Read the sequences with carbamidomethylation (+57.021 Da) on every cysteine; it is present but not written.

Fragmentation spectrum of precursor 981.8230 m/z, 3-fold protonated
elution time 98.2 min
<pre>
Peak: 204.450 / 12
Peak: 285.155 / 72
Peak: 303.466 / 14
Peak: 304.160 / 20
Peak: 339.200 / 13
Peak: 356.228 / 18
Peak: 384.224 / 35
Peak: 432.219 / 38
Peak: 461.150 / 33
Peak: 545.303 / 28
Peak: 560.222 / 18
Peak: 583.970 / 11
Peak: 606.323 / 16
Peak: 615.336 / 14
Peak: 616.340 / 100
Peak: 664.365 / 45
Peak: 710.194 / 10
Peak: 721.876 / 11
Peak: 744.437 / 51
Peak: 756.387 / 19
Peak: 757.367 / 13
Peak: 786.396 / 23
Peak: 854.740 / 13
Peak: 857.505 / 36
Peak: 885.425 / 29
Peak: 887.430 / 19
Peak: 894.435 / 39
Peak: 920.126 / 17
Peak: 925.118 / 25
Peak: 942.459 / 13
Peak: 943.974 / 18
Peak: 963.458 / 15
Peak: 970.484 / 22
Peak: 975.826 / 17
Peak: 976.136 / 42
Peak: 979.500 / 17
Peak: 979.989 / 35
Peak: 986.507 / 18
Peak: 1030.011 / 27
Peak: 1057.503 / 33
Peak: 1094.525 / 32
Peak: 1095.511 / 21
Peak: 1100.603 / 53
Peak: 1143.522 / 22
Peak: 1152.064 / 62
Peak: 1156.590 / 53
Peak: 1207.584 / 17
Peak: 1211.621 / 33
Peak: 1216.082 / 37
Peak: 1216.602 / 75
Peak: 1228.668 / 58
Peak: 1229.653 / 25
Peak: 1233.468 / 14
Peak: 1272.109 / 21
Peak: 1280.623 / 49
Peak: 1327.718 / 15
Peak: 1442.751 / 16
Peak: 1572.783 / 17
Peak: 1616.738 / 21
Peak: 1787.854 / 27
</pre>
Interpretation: GLNVEKDETAVTDEDVQNELKALQER, 0.99
Modifications: none
Calculated monoisotopic mass: 2942.4469 Da
Share of listed intensity explained: 78%
Bond coverage: 21 of 25
Protein: Trigger factor (tig, A0ABM5LZT8)
Precursor neutral mass: 2942.447 Da
Fragment matches: b3 (285.155), y2 (304.160), a4 (356.228), b4 (384.224), y3 (432.219), int. TDED (461.150), y4 (545.303), y10-NH3(2+) (606.323), y5 (616.340), y11(2+) (664.365), y12(2+) (721.876), y6 (744.437), b7 (756.387), y13(2+) (786.396), y7 (857.505), b8 (885.425), y15(2+) (894.435), y24(3+) (925.118), y16(2+) (943.974), y17-H2O(2+) (970.484), p-H2O(3+) (975.826), p-NH3(3+) (976.136), y17(2+) (979.500), y18(2+) (1030.011), b10 (1057.503), y19(2+) (1094.525), y9 (1100.603), y20-NH3(2+) (1143.522), y20(2+) (1152.064), b11 (1156.590), y21-NH3(2+) (1207.584), y10-NH3 (1211.621), y21(2+) (1216.082), y10 (1228.668), y22-NH3(2+) (1272.109), y22(2+) (1280.623), y11 (1327.718), y12 (1442.751), b15 (1616.738), y15 (1787.854)

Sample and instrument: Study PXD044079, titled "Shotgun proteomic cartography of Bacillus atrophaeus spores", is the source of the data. This one is from Bacillus atrophaeus ATCC 9372. Peptides were produced with trypsin as the protease. Instrument of acquisition: Q Exactive HF.